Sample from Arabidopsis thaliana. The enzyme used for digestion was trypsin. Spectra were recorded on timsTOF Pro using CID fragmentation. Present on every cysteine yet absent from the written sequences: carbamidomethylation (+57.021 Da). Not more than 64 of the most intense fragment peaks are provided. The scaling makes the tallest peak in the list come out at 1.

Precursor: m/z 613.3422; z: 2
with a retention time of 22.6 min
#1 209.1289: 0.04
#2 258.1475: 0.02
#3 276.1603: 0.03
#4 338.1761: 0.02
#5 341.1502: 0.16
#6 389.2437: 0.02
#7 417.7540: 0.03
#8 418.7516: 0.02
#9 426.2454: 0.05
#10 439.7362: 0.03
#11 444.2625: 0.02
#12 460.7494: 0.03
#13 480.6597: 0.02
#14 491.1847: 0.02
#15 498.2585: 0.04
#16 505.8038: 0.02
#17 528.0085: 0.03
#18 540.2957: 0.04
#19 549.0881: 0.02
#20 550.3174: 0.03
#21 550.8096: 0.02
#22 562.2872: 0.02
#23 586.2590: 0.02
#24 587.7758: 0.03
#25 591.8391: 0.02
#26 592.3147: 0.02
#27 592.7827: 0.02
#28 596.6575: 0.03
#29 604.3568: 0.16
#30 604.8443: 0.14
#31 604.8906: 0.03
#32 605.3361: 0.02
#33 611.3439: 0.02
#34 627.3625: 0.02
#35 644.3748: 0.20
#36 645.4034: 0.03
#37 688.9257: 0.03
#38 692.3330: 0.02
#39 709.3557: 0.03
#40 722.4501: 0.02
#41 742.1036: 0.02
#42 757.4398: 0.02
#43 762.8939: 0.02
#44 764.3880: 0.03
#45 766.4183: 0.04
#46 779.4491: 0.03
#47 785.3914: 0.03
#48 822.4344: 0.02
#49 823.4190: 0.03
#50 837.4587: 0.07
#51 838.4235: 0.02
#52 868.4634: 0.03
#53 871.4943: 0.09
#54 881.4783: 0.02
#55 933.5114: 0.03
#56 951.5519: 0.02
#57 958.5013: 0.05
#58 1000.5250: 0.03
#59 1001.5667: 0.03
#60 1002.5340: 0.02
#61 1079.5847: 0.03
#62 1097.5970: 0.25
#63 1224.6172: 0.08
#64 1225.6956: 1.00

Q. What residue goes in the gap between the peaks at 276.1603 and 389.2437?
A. gap=113.0834; residue=leucine or isoleucine (L/I); residue mass=113.0841

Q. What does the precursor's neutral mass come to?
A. Taking the proton mass 1.00728 off the m/z and then multiplying by 2 gives 1224.670 Da.

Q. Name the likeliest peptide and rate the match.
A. KPENLPSALEK
Posterior probability: 99%

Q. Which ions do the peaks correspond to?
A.
ion	m/z
p	1225.6956
y10	1097.5970
y6	644.3748
int. PEN	341.1502
p-NH3++	604.8443
y8	871.4943
b8	837.4587
int. PSALE	498.2585
b7	766.4183
b2-NH3	209.1289
b10++	540.2957
y2	276.1603
b10	1079.5847
b9-NH3	933.5114
b3-NH3	338.1761
y2-H2O	258.1475
y3	389.2437

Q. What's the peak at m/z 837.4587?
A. It is b8 at m/z 837.4587: the first 8 residues (KPENLPSA), charge 1+.

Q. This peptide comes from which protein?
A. Alanine--tRNA ligase, chloroplastic/mitochondrial (EMB86, Q9FFC7), residues 954 to 964 (shared; other genes: 2).